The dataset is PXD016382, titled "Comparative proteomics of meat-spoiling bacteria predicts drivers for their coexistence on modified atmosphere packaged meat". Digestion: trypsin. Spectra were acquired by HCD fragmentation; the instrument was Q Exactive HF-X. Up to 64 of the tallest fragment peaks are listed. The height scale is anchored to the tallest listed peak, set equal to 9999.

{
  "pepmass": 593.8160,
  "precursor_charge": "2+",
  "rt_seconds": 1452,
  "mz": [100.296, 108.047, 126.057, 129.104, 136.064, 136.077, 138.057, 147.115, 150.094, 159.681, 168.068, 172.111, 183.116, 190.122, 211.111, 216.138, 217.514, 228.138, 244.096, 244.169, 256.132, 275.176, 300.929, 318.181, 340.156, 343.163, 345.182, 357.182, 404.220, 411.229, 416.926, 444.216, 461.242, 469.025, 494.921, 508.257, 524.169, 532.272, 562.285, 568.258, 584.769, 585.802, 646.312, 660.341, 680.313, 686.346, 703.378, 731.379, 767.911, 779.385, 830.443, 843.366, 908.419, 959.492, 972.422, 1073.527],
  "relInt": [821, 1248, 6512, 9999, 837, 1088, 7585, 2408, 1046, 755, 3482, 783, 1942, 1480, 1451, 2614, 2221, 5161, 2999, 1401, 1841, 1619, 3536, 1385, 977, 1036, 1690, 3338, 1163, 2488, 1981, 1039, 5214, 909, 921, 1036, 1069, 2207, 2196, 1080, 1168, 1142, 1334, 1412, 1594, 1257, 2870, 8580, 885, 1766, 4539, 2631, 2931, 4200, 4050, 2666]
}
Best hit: INEVAQQEQK [99%]
Formula: C49H83N15O19 | Intensity explained: 35% | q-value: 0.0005 | Protein: NlpC/P60 family protein (RAK27_11620, A0AAW9K0P7) | Location: 41-50 | Organism: Carnobacterium maltaromaticum | Observed mass: 1185.617 Da | Order not fixed by the main ion series: none
Peak labels: 129.104 y1-H2O, 147.115 y1, 211.111 b2-NH3, 228.138 b2, 275.176 y2, 340.156 b3-NH3, 357.182 b3, 404.220 y3, 660.341 y5, 731.379 y6, 830.443 y7, 959.492 y8, 1073.527 y9